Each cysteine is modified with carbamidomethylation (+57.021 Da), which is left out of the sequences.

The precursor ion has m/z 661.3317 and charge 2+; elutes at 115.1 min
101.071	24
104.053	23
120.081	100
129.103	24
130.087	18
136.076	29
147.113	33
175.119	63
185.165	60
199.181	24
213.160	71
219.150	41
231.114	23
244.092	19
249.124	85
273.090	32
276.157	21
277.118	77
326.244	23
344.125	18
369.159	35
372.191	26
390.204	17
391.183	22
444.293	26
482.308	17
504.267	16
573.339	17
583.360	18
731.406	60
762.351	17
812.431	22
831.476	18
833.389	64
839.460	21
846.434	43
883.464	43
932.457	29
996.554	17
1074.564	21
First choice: EFLVAEELDEK, 99%
Modified residues: none
Calculated monoisotopic mass: 1320.6449 Da
Precursor error: +3.0 ppm
Explained intensity: 40%
Bonds covered: 8 of 10
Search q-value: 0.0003
Organism: Caenorhabditis elegans
Identified fragments: 120.081 (imm F); 249.124 (a2); 277.118 (b2); 833.389 (y7); 147.113 (y1); 932.457 (y8); 372.191 (b3-H2O); 129.103 (y1-H2O); 391.183 (y3); 276.157 (y2); 130.087 (y1-NH3); 762.351 (y6); 390.204 (b3); 504.267 (y4)

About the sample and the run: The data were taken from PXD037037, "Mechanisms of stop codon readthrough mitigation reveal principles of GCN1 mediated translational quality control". Species listed for the study: Caenorhabditis elegans and Homo sapiens. Protease for the digest: trypsin. Spectra were recorded on Q Exactive HF using HCD fragmentation.